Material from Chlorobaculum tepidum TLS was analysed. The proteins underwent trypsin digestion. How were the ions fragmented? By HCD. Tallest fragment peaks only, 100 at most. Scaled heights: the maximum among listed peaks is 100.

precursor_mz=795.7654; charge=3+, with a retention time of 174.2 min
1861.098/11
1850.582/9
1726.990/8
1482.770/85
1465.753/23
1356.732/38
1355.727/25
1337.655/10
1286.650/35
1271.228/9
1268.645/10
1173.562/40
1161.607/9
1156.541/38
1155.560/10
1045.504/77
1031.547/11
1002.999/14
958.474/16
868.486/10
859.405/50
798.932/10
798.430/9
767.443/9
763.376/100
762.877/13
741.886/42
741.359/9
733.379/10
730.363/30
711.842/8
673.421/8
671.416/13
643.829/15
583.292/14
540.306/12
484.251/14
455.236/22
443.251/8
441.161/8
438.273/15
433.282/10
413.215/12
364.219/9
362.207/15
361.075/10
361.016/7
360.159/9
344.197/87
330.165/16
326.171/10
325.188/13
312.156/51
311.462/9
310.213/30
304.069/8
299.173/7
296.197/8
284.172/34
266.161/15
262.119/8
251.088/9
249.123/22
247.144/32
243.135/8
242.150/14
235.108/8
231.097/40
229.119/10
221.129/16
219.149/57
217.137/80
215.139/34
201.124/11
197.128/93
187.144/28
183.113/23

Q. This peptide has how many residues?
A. Peptide length = 21 residues.

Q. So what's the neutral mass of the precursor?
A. Neutral mass = 3 × (m/z − 1.00728) = 2384.274 Da.

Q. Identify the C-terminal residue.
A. K, that is, lysine.

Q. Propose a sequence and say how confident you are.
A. LTFVVTELPVLQSVEFQGNHK (99%)

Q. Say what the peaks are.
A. 284.172 y2 | 455.236 y4 | 583.292 y5 | 730.363 y6 | 859.405 y7 | 958.474 y8 | 1045.504 y9 | 1173.562 y10 | 1286.650 y11 | 643.829 y11++ | 1482.770 y13 | 741.886 y13++ | 798.430 y14++ | 215.139 b2 | 362.207 b3 | 266.161 y2-H2O | 1155.560 y10-H2O | 1156.541 y10-NH3 | 1268.645 y11-H2O | 1465.753 y13-NH3 | 733.379 y13-NH3++ | 197.128 b2-H2O | 344.197 b3-H2O | 187.144 a2 | 183.113 VT-H2O internal | 201.124 VT internal | 219.149 FV-CO internal | 221.129 TF-CO internal | 229.119 VE internal | 231.097 TE internal | 242.150 LQ internal | 243.135 EL internal | 247.144 FV internal | 249.123 TF internal | 310.213 LPV internal | 312.156 VTE-H2O internal | 330.165 VTE internal | 438.273 PVLQ internal | 443.251 VTEL internal | 798.932 y14++ 13C
Another precursor seems to contribute: MIDFGGFLM(ox)PVQYTGIIAEHK (3+, m/z 795.07): 360.159 b3 | 413.215 y3 | 484.251 y4 | 767.443 y7 | 868.486 y8 | 1031.547 y9 | 1355.727 y12